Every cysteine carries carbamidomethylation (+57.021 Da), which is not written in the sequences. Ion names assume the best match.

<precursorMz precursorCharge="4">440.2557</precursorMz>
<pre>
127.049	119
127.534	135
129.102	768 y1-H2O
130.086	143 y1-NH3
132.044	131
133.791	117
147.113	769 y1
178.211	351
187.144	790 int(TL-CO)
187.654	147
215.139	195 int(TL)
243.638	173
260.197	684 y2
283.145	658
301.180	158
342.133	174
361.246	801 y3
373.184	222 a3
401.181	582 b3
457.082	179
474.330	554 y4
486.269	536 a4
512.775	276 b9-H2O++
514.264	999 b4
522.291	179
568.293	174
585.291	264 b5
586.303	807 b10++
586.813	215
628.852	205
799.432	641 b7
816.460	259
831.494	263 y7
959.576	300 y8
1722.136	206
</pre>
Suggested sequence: DREIATLKDEILTLK
Conf.: 0.99
Modifications: none; Bond coverage: 10 of 14; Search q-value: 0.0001; Protein's organism: Trichoplusia ni; Measured neutral mass: 1756.994 Da

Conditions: The study covers Spodoptera frugiperda and Trichoplusia ni. The sample: strain: High Five; material: cells; extract: tryptic peptides, high pH reversed-phase prefractionated; method: MaxQuant Andromeda peak list, HCD FTMS. The proteins had been digested by trypsin. Processing: isotope clusters collapsed and converted to charge 1; other peaks left as measured.